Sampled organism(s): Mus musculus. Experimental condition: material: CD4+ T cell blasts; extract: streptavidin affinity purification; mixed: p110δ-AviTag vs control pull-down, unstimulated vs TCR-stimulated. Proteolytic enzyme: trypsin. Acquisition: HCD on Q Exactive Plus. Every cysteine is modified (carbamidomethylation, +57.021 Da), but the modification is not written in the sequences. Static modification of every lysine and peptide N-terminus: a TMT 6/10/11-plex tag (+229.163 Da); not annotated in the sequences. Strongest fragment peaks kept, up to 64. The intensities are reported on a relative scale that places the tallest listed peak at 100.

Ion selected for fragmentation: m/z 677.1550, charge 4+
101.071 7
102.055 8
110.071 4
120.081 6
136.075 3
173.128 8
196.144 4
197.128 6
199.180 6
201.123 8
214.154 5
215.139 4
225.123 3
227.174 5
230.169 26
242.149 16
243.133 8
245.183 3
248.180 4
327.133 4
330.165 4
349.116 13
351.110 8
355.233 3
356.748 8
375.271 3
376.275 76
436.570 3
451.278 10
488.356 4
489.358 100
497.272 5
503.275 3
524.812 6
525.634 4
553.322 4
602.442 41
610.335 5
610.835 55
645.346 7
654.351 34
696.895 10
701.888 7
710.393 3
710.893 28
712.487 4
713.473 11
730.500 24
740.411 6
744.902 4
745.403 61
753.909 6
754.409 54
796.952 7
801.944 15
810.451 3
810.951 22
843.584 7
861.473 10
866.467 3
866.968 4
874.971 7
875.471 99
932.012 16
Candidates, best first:
1. ANKEFGDSLSLEILQIIK (confident, 99%)
Explained intensity: 86%
Cleavages seen: 14 of 17
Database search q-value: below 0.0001
Protein's organism: Mus musculus
Precursor neutral mass: 2704.591 Da
Ion assignments: 376.275 y1, 489.358 y2, 245.183 y2++, 602.442 y3, 730.500 y4, 843.584 y5, 451.278 b4++, 524.812 b5++, 553.322 b6++, 610.835 b7++, 654.351 b8++, 710.893 b9++, 754.409 b10++, 810.951 b11++, 875.471 b12++, 932.012 b13++, 712.487 y4-H2O, 713.473 y4-NH3, 645.346 b8-H2O++, 701.888 b9-H2O++, 745.403 b10-H2O++, 801.944 b11-H2O++, 866.467 b12-H2O++, 173.128 internal SL-CO, 199.180 internal IL-CO, 201.123 internal SL, 214.154 internal LQ-CO, 215.139 internal LE-CO, 225.123 internal LE-H2O, 227.174 internal IL, 242.149 internal LQ, 243.133 internal LE, 330.165 internal SLE, 355.233 internal ILQ, 101.071 immonium Q, 102.055 immonium E, 120.081 immonium F, 230.169 cleaved tag, 866.968 b12-H2O++ iso1